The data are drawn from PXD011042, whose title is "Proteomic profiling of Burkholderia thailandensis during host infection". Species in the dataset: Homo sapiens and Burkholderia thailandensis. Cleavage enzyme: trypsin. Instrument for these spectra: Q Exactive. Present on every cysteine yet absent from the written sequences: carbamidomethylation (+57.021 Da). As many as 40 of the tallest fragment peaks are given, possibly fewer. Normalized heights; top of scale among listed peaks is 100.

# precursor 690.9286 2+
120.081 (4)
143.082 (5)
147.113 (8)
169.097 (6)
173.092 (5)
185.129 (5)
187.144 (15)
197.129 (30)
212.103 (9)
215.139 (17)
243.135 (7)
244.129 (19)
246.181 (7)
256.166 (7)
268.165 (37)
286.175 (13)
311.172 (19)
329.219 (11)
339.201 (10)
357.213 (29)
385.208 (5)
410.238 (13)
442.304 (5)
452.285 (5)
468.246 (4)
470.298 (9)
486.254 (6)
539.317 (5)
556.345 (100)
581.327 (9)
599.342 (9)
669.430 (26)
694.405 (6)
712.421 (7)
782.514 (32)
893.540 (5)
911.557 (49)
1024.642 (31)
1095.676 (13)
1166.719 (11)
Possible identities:
#1 LTAALELIPNVVK [99%]
Mods: none
Elemental formula: C64H113N15O18
Calculated monoisotopic mass: 1379.8388 Da
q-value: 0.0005
Neutral mass: 1379.843 Da
Stretches of unproven order: L1-T2, P9-V11
Matched peaks: {"143.082": "internal-AA", "147.113": "y1", "173.092": "internal-TA", "185.129": "internal-AL", "187.144": "a2", "197.129": "b2-18", "212.103": "internal-PN", "215.139": "b2", "243.135": "internal-LE", "244.129": "internal-TAA", "246.181": "y2", "256.166": "internal-AAL", "268.165": "b3-18", "286.175": "b3", "311.172": "internal-PNV", "329.219": "a4", "339.201": "b4-18", "357.213": "b4", "385.208": "internal-AALE", "410.238": "internal-PNVV", "442.304": "a5", "452.285": "b5-18", "470.298": "b5", "539.317": "y5-17", "556.345": "y5", "581.327": "b6-18", "599.342": "b6", "669.430": "y6", "712.421": "b7", "782.514": "y7", "893.540": "y8-18", "911.557": "y8", "1024.642": "y9", "1095.676": "y10", "1166.719": "y11"}